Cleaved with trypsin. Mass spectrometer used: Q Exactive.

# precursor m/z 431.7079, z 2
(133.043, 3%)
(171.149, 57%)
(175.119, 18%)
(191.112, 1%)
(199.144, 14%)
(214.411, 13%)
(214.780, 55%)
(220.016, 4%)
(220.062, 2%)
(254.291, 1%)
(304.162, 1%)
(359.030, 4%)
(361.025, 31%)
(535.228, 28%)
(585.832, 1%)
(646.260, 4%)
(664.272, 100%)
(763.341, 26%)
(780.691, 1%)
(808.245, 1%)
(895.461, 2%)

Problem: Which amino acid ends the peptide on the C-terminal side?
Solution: That is arginine (R).

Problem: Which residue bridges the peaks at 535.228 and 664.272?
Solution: The step is 129.044; glutamate (E) has residue mass 129.043 and matches it.

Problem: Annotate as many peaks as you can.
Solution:
175.119  y1
304.162  y2
535.228  y4
664.272  y5
763.341  y6
199.144  b2
646.260  y5-H2O
171.149  a2
133.043  immonium C(cam)

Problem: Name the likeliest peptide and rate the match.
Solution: VVEAC[Carbamidomethyl]ER
Posterior probability: 99%